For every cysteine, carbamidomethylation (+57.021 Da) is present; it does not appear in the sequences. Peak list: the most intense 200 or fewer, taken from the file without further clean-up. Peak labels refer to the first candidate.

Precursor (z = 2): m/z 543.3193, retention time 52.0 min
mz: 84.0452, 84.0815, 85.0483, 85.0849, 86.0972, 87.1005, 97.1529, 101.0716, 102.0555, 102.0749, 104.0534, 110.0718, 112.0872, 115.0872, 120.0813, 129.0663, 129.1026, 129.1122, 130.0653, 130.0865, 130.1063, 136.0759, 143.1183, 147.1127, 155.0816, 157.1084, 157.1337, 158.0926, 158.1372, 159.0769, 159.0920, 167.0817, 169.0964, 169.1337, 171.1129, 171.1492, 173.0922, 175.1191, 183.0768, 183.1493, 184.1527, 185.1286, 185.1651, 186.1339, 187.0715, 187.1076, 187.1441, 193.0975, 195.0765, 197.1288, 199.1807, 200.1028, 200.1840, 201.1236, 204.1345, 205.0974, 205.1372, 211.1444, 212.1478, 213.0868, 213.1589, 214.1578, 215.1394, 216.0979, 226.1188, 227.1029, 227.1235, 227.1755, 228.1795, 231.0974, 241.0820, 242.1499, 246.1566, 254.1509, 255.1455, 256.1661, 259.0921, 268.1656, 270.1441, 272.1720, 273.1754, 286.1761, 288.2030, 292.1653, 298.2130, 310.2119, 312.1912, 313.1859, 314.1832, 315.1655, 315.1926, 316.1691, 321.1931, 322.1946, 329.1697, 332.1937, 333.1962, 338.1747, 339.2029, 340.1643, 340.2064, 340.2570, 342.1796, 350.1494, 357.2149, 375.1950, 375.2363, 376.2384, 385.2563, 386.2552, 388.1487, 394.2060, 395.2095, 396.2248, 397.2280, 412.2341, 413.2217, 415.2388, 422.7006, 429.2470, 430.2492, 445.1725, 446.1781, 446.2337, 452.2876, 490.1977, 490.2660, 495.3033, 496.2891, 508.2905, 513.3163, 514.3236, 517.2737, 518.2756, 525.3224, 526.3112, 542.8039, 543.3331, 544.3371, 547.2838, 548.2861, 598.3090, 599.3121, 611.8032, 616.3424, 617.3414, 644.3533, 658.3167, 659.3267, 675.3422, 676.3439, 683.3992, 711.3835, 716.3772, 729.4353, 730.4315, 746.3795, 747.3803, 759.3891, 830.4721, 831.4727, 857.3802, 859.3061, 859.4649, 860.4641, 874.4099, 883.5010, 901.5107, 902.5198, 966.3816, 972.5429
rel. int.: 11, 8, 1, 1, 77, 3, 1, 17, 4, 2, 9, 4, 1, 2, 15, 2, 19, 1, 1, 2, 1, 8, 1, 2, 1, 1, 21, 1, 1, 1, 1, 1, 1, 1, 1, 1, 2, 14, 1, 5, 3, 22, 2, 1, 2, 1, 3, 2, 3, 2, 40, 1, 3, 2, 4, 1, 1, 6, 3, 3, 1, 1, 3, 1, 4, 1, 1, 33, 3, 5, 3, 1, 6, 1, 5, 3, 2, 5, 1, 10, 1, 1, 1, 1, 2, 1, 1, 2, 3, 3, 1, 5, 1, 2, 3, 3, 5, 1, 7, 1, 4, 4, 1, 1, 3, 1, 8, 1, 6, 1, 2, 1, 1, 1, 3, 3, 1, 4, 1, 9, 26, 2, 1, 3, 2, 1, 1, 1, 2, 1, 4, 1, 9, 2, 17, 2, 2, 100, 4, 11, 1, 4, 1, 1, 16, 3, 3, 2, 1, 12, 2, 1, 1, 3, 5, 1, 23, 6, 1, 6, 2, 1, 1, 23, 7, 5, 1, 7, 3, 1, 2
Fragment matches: y1 175.1191; y2 288.2030; y3 375.2363; y4 490.2660; y5 547.2838; y6 675.3422; y6 2+ 338.1747; y7 746.3795; y8 859.4649; y9 972.5429; b2 227.1755; b3 340.2570; y1-H2O 157.1084; y1-NH3 158.0926; y6-NH3 658.3167; y6-H2O 2+ 329.1697; a2 199.1807; int(LLA) 298.2130; int(LAQ) 313.1859; int(QGDS) 388.1487; imm Q-NH3 84.0452; imm L/I 86.0972; imm Q 101.0716; imm R-NH3 112.0872; imm R 129.1122; imm Q-NH3 isotope 85.0483; imm L/I isotope 87.1005; imm Q isotope 102.0749; a2 isotope 200.1840; b2 isotope 228.1795; y3 isotope 376.2384; y5 isotope 548.2861; y6 isotope 676.3439; y7 isotope 747.3803; y8 isotope 860.4641
Call: LLLAQGDSIR
Confidence: very high
Modified residues: none
Chemical formula: C47H84N14O15
Calculated monoisotopic mass: 1084.6241 Da
Mass error: -0.0 ppm
Intensity explained: 37%
Bond coverage: 9 of 9
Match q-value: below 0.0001
Protein match: S-adenosylmethionine:tRNA ribosyltransferase-isomerase (queA, A1AZN2)
Location: 36-45
Measured neutral mass: 1084.624 Da

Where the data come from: Sample organism: Paracoccus denitrificans PD1222. The sample: strain: PD1222; material: cells; time: mid-exponential phase; extract: SDS lysate, tryptic peptides (SP3). enzyme=trypsin. Tandem mass spectra were obtained on Q Exactive.